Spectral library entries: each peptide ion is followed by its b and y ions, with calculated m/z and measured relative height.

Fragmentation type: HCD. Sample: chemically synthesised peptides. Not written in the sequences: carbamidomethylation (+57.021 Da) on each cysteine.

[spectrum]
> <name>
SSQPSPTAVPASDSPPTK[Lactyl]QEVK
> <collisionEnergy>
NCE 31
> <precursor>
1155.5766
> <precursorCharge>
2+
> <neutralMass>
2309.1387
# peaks
#1 mass 147.113 relInt 26 id y1
#2 mass 175.071 relInt 4 id b2
#3 mass 246.181 relInt 45 id y2
#4 mass 303.130 relInt 36 id b3
#5 mass 375.224 relInt 10 id y3
#6 mass 400.183 relInt 20 id b4
#7 mass 487.215 relInt 44 id b5
#8 mass 503.282 relInt 25 id y4
#9 mass 703.398 relInt 57 id y5
#10 mass 728.370 relInt 40 id y13^2
#11 mass 756.352 relInt 115 id b8
#12 mass 777.904 relInt 17 id y14^2
#13 mass 804.446 relInt 6 id y6
#14 mass 855.421 relInt 232 id b9
#15 mass 912.473 relInt 148 id y17^2
#16 mass 952.473 relInt 5 id b10
#17 mass 998.552 relInt 230 id y8
#18 mass 1004.515 relInt 246 id y19^2
#19 mass 1082.524 relInt 10 id b21^2
#20 mass 1085.584 relInt 217 id y9
#21 mass 1312.602 relInt 16 id b14
#22 mass 1358.680 relInt 14 id y12
#23 mass 1455.733 relInt 999 id y13
#24 mass 1554.801 relInt 57 id y14
#25 mass 1625.838 relInt 24 id y15
#26 mass 1823.938 relInt 19 id y17

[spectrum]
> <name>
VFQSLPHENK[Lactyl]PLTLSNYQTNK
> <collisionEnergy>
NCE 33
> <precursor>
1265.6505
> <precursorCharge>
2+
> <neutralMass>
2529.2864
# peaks
#1 mass 147.113 relInt 166 id y1
#2 mass 247.144 relInt 358 id b2
#3 mass 261.156 relInt 414 id y2
#4 mass 362.203 relInt 678 id y3
#5 mass 375.203 relInt 429 id b3
#6 mass 462.235 relInt 270 id b4
#7 mass 490.262 relInt 376 id y4
#8 mass 653.325 relInt 284 id y5
#9 mass 767.368 relInt 241 id y6
#10 mass 809.430 relInt 197 id b7
#11 mass 854.400 relInt 663 id y7
#12 mass 929.968 relInt 66 id y15^2
#13 mass 938.473 relInt 202 id b8
#14 mass 939.491 relInt 95 id b16^2
#15 mass 967.484 relInt 247 id y8
#16 mass 978.495 relInt 339 id y16^2
#17 mass 1052.516 relInt 268 id b9
#18 mass 1068.532 relInt 313 id y9
#19 mass 1252.632 relInt 644 id b10
#20 mass 1278.669 relInt 999 id y11
#21 mass 1349.685 relInt 73 id b11
#22 mass 1462.769 relInt 142 id b12
#23 mass 1478.785 relInt 108 id y12
#24 mass 1563.817 relInt 73 id b13
#25 mass 1592.828 relInt 157 id y13
#26 mass 1676.901 relInt 86 id b14
#27 mass 1721.870 relInt 134 id y14
#28 mass 1858.929 relInt 75 id y15
#29 mass 1877.976 relInt 66 id b16
#30 mass 1955.982 relInt 260 id y16

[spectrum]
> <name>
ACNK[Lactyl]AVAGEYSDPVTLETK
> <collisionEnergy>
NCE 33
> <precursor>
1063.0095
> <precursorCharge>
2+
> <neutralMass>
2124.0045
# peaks
#1 mass 147.113 relInt 149 id y1
#2 mass 248.160 relInt 238 id y2
#3 mass 490.287 relInt 163 id y4
#4 mass 591.335 relInt 290 id y5
#5 mass 787.456 relInt 999 id y7
#6 mass 989.515 relInt 177 id y9
#7 mass 1152.578 relInt 146 id y10
#8 mass 1338.642 relInt 558 id y12
#9 mass 1409.679 relInt 544 id y13
#10 mass 1508.748 relInt 305 id y14

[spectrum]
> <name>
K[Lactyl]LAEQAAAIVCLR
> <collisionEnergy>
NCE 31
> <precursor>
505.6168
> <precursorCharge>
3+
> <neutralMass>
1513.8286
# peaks
#1 mass 175.119 relInt 999 id y1
#2 mass 288.203 relInt 206 id y2
#3 mass 314.207 relInt 173 id b2
#4 mass 321.676 relInt 146 id b5^2
#5 mass 330.697 relInt 14 id y5^2
#6 mass 357.195 relInt 503 id b6^2
#7 mass 392.714 relInt 99 id b7^2
#8 mass 428.232 relInt 240 id b8^2
#9 mass 437.252 relInt 45 id y8^2
#10 mass 642.346 relInt 289 id b5
#11 mass 670.866 relInt 289 id b12^2
#12 mass 713.383 relInt 323 id b6
#13 mass 731.423 relInt 18 id y6
#14 mass 784.420 relInt 100 id b7
#15 mass 802.460 relInt 137 id y7
#16 mass 855.457 relInt 183 id b8
#17 mass 873.497 relInt 52 id y8
#18 mass 1067.609 relInt 48 id b10

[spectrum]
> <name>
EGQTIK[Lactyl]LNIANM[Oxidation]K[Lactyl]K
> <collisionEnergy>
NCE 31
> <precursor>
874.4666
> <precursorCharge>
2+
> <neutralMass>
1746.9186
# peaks
#1 mass 147.113 relInt 621 id y1
#2 mass 315.130 relInt 394 id b3
#3 mass 347.229 relInt 360 id y2
#4 mass 416.178 relInt 420 id b4
#5 mass 529.262 relInt 300 id b5
#6 mass 608.307 relInt 532 id y4
#7 mass 610.339 relInt 142 id y9^2
#8 mass 666.881 relInt 55 id y10^2
#9 mass 679.344 relInt 525 id y5
#10 mass 717.405 relInt 31 id y11^2
#11 mass 729.378 relInt 130 id b6
#12 mass 781.435 relInt 22 id y12^2
#13 mass 792.428 relInt 315 id y6
#14 mass 842.462 relInt 317 id b7
#15 mass 906.471 relInt 559 id y7
#16 mass 1019.555 relInt 711 id y8
#17 mass 1069.589 relInt 82 id b9
#18 mass 1219.672 relInt 999 id y9
#19 mass 1332.755 relInt 21 id y10
#20 mass 1433.803 relInt 90 id y11

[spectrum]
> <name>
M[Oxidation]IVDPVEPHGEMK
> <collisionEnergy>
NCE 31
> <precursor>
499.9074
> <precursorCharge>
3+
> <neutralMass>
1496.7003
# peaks
#1 mass 147.113 relInt 511 id y1
#2 mass 261.127 relInt 999 id b2
#3 mass 278.153 relInt 320 id y2
#4 mass 349.668 relInt 385 id y6^2
#5 mass 360.195 relInt 154 id b3
#6 mass 407.196 relInt 341 id y3
#7 mass 463.724 relInt 45 id y8^2
#8 mass 464.217 relInt 296 id y4
#9 mass 475.222 relInt 234 id b4
#10 mass 512.250 relInt 910 id y9^2
#11 mass 569.763 relInt 26 id y10^2
#12 mass 572.275 relInt 21 id b5
#13 mass 601.276 relInt 114 id y5
#14 mass 671.343 relInt 49 id b6
#15 mass 698.329 relInt 753 id y6
#16 mass 800.386 relInt 28 id b7
#17 mass 827.372 relInt 218 id y7
#18 mass 897.439 relInt 4 id b8
#19 mass 926.440 relInt 89 id y8
#20 mass 1023.493 relInt 150 id y9
#21 mass 1138.520 relInt 48 id y10

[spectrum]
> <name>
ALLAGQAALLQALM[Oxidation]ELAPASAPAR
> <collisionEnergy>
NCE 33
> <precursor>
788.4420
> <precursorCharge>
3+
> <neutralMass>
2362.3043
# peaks
#1 mass 175.119 relInt 103 id y1
#2 mass 185.128 relInt 136 id b2
#3 mass 298.213 relInt 125 id b3
#4 mass 335.188 relInt 108 id y7^2
#5 mass 343.209 relInt 60 id y3
#6 mass 369.250 relInt 55 id b4
#7 mass 414.246 relInt 46 id y4
#8 mass 426.271 relInt 33 id b5
#9 mass 501.278 relInt 113 id y5
#10 mass 554.330 relInt 41 id b6
#11 mass 572.315 relInt 67 id y6
#12 mass 625.367 relInt 74 id b7
#13 mass 669.368 relInt 999 id y7
#14 mass 696.404 relInt 94 id b8
#15 mass 740.405 relInt 369 id y8
#16 mass 809.488 relInt 120 id b9
#17 mass 853.489 relInt 127 id y9
#18 mass 922.572 relInt 48 id b10
#19 mass 982.532 relInt 112 id y10
#20 mass 1050.631 relInt 40 id b11
#21 mass 1121.668 relInt 96 id b12
#22 mass 1129.567 relInt 87 id y11
#23 mass 1234.752 relInt 18 id b13
#24 mass 1242.651 relInt 27 id y12
#25 mass 1313.688 relInt 27 id y13
#26 mass 1441.747 relInt 13 id y14

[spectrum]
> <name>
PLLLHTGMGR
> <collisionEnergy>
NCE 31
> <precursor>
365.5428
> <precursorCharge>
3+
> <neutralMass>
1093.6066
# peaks
#1 mass 175.119 relInt 225 id y1
#2 mass 182.094 relInt 25 id y3^2
#3 mass 210.605 relInt 8 id y4^2
#4 mass 211.144 relInt 366 id b2
#5 mass 232.140 relInt 96 id y2
#6 mass 261.129 relInt 41 id y5^2
#7 mass 287.689 relInt 261 id b5^2
#8 mass 324.228 relInt 358 id b3
#9 mass 329.658 relInt 728 id y6^2
#10 mass 338.213 relInt 41 id b6^2
#11 mass 363.181 relInt 146 id y3
#12 mass 366.724 relInt 23 id b7^2
#13 mass 386.200 relInt 335 id y7^2
#14 mass 420.202 relInt 703 id y4
#15 mass 437.312 relInt 110 id b4
#16 mass 442.742 relInt 348 id y8^2
#17 mass 460.755 relInt 6 id b9^2
#18 mass 499.284 relInt 333 id y9^2
#19 mass 521.250 relInt 999 id y5
#20 mass 574.371 relInt 75 id b5
#21 mass 658.309 relInt 441 id y6
#22 mass 771.393 relInt 198 id y7